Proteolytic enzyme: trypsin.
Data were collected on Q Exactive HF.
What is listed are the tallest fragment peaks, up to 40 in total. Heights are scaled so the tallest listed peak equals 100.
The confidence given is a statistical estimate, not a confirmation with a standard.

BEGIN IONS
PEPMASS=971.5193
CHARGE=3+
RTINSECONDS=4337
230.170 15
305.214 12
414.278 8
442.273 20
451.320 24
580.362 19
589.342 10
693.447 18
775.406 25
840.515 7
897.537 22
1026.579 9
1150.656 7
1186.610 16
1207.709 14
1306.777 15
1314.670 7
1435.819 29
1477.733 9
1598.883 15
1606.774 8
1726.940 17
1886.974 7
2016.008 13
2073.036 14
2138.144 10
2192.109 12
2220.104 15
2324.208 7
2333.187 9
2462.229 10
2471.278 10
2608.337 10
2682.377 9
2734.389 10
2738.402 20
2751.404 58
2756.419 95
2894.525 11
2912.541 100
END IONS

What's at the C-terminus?
K = lysine.

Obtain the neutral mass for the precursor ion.
Neutral mass: 2911.536 Da; formula: (m/z − 1.00728) × 3.

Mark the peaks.
y(1) +K(tmtpro)	451.320
y(2) +E	580.362
y(3) +L	693.447
y(4) +F	840.515
y(5) +G	897.537
y(6) +E	1026.579
y(7) +C(cam)	1186.610
y(8) +Q	1314.670
y(9) +Y	1477.733
y(10) +E	1606.774
y(12) +K(tmtpro)V	2138.144
y(14) +AD	2324.208
y(15) +F	2471.278
b(1) +(tmtpro)-H	442.273
b(2) +F	589.342
b(4) +AD	775.406
b(5) +K(tmtpro)	1207.709
b(6) +V	1306.777
b(7) +E	1435.819
b(8) +Y	1598.883
b(9) +Q	1726.940
b(10) +C(cam)	1886.974
b(11) +E	2016.008
b(12) +G	2073.036
b(13) +F	2220.104
b(14) +L	2333.187
b(15) +E	2462.229
a(1)	414.278
a(13)	2192.109
precursor	2912.541
whole tag	305.214

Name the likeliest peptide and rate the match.
(tmtpro)-HFADK(tmtpro)VEYQC(cam)EGFLEK(tmtpro) (prob. 99%)

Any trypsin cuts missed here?
Missed sites: 1, after K5.

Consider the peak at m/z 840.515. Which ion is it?
Peak m/z 840.515 -> y(4): the last 4 residues (FLEK), charge 1+.

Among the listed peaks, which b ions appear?
b1, b2, b4, b5, b6, b7, b8, b9, b10, b11, b12, b13, b14 and b15.